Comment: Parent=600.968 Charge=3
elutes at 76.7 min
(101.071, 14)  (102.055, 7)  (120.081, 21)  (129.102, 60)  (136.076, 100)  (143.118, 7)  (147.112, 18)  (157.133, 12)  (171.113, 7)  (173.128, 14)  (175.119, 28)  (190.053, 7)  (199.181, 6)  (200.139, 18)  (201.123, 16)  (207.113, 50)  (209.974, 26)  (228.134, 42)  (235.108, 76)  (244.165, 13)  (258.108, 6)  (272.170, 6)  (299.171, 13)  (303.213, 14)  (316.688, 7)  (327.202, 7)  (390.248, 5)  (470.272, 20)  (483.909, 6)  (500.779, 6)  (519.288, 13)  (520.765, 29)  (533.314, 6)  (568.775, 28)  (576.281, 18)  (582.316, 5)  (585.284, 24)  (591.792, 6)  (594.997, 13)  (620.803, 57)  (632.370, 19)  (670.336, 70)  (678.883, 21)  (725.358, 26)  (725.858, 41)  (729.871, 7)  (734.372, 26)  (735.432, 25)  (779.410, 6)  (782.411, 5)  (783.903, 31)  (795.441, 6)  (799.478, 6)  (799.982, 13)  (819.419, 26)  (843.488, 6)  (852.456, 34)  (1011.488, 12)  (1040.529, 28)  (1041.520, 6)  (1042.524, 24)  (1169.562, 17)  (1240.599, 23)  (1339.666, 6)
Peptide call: YAVQVAEGMGYLESKR
Reliability: 99%
Mods: none
Backbone bonds with an ion: 14 of 15
From protein: Activated CDC42 kinase 1 (TNK2, Q07912)
Species: Homo sapiens
Measured neutral mass: 1799.882 Da
Stretches of unproven order: G8-M9
Marked peaks: 101.071 is imm(Q); 102.055 is imm(E); 136.076 is imm(Y); 143.118 is int(AV-CO); 171.113 is int(AV); 175.119 is y1; 200.139 is int(VQ-CO); 207.113 is a2; 228.134 is int(VQ); 235.108 is b2; 258.108 is int(AEG); 299.171 is int(AVQ); 303.213 is y2; 316.688 is y5²⁺; 327.202 is int(VQV); 390.248 is y3; 519.288 is y4; 520.765 is y9²⁺; 576.281 is y10-H2O²⁺; 585.284 is y10²⁺; 620.803 is y11²⁺; 632.370 is y5; 670.336 is y12²⁺; 725.358 is y13-H2O²⁺; 725.858 is y13-NH3²⁺; 734.372 is y13²⁺; 783.903 is y14²⁺; 795.441 is y6; 819.419 is y15²⁺; 852.456 is y7; 1040.529 is y9; 1169.562 is y10; 1240.599 is y11; 1339.666 is y12

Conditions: Taxon: Homo sapiens. The digest was prepared with trypsin. Acquired with HCD fragmentation.